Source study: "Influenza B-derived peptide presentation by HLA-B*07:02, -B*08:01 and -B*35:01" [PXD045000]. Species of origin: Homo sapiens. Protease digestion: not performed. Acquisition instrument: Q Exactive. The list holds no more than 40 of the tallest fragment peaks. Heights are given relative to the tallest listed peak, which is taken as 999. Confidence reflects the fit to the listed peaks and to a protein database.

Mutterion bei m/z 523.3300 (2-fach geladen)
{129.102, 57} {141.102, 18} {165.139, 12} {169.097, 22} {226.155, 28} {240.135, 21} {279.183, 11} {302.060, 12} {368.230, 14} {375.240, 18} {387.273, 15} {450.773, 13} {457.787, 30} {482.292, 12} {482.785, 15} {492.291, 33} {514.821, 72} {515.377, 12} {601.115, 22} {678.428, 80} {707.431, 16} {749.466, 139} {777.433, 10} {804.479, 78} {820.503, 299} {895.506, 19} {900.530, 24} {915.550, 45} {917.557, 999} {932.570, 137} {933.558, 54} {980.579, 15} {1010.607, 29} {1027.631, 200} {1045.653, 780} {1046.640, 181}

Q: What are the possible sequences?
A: KPAAYKVRL (0.99)

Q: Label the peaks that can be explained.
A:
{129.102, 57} [unassigned] {141.102, 18} [internal-PA-28] {165.139, 12} [unassigned] {169.097, 22} [internal-PA] {226.155, 28} [b2] {240.135, 21} [internal-PAA] {279.183, 11} [b3-18] {302.060, 12} [unassigned] {368.230, 14} [b4] {375.240, 18} [y6^2+] {387.273, 15} [y3] {450.773, 13} [y8-17^2+] {457.787, 30} [b8^2+] {482.292, 12} [unassigned] {482.785, 15} [unassigned] {492.291, 33} [unassigned] {514.821, 72} [parent-17^2+] {515.377, 12} [unassigned] {601.115, 22} [unassigned] {678.428, 80} [y5] {707.431, 16} [unassigned] {749.466, 139} [y6] {777.433, 10} [unassigned] {804.479, 78} [unassigned] {820.503, 299} [y7] {895.506, 19} [unassigned] {900.530, 24} [y8-17] {915.550, 45} [unassigned] {917.557, 999} [y8] {932.570, 137} [unassigned] {933.558, 54} [unassigned] {980.579, 15} [unassigned] {1010.607, 29} [unassigned] {1027.631, 200} [unassigned] {1045.653, 780} [parent] {1046.640, 181} [unassigned]

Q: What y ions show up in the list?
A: y3, y5, y6, y7 and y8.

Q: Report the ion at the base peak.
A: Identity of m/z 917.557: y8 - the last 8 residues (PAAYKVRL), charge 1+.